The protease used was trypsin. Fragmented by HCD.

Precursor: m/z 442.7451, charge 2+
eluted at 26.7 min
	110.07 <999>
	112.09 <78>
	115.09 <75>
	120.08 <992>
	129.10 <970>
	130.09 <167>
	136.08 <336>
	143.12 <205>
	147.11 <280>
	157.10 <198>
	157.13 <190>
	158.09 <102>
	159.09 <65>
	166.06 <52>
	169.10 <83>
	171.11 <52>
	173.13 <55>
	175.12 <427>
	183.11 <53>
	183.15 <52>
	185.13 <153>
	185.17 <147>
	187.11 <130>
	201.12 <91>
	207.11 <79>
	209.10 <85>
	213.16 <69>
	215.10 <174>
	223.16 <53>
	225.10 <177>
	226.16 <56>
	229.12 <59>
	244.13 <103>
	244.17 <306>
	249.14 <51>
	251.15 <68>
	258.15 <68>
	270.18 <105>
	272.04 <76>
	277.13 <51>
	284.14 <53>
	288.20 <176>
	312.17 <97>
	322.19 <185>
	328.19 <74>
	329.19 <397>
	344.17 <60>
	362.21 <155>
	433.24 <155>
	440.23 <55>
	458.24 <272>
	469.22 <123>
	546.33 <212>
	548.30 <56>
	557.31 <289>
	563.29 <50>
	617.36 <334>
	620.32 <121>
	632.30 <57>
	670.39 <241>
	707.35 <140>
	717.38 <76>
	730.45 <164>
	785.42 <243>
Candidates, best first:
1. VDLVEPGR (prob. 99%)
Mods: none | Formula: C38H65N11O13 | Theoretical neutral mass: 883.4763 Da | Explained intensity: 23% | Bonds covered: 6 of 7 | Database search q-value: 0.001 | Neutral mass: 883.476 Da | Order not shown by the fragments: P6-G7
Marked peaks: 112.09 [R-NH3 immonium], 158.09 [y1-NH3], 175.12 [y1], 187.11 [a2], 215.10 [b2], 312.17 [y3-NH3], 328.19 [b3], 329.19 [y3], 440.23 [y4-H2O], 458.24 [y4], 557.31 [y5], 670.39 [y6], 785.42 [y7]